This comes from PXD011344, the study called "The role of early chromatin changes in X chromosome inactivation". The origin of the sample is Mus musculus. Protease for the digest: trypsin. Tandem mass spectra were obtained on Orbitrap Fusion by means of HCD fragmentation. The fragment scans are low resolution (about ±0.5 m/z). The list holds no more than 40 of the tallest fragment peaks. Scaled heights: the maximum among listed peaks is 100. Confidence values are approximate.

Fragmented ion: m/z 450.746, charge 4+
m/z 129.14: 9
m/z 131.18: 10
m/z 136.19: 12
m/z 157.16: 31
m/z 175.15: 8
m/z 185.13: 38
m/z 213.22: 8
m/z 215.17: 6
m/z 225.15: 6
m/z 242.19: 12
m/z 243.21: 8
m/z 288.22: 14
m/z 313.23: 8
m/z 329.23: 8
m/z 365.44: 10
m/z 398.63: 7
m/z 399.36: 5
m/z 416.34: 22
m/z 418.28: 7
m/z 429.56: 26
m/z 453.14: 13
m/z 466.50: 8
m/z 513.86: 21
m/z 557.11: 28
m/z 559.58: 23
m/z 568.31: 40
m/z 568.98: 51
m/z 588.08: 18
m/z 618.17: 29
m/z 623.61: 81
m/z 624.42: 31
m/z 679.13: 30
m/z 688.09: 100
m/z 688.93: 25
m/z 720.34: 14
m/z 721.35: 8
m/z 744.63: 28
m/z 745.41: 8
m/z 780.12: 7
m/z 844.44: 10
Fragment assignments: 588.08 y9++; 623.61 y10++; 688.09 y11++; 744.63 y12++; 780.12 y13++; 844.44 y14++; 242.19 b2; 313.23 b3; 157.16 b3++; 129.14 y1-H2O; 225.15 b2-NH3; 568.31 b10-H2O++
Candidates: {"IQALEAELREESQRK": "99%"}
Modifications: none; Chemical formula: C75H130N24O27; Monoisotopic mass: 1798.9537 Da; Explained intensity: 42%; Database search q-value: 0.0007; From protein: Kinesin-like protein KIF14 (Kif14, L0N7N1); Species: Mus musculus; Neutral mass: 1798.955 Da